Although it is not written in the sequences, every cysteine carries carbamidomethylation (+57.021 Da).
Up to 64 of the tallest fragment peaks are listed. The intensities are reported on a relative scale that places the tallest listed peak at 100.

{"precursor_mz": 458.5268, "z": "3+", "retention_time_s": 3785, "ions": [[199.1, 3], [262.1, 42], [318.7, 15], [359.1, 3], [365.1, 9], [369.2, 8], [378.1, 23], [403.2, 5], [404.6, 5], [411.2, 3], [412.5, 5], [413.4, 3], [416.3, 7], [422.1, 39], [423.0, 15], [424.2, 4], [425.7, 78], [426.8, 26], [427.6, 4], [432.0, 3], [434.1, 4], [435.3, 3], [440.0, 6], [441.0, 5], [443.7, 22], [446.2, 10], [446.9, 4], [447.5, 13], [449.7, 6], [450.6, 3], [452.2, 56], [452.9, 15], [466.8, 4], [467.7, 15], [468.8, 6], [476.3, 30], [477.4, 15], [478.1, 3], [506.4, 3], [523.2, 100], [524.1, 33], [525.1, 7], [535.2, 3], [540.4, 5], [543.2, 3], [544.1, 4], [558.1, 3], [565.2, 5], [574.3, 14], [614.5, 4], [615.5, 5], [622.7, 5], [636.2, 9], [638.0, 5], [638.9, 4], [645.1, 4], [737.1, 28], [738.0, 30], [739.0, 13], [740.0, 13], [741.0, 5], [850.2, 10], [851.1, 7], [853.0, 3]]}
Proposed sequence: NCM(ox)LTTLCCGK (about even, 40%); NCM(ox)LTTICCGK (about even, 40%)
I/L variants: identical fragment masses.
Assigned peaks, taking the likeliest candidate:
318.7  b5^2
422.1  b3
423.0  b3 M+1
425.7  b7^2
467.7  y8-18^2
476.3  y8^2
535.2  b4
636.2  b5
737.1  b6
738.0  y6
739.0  y6 M+1
850.2  b7
851.1  b7 M+1

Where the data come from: The enzyme used for digestion was trypsin. These are CID spectra. MS2 resolution: low (0.5 m/z tolerance).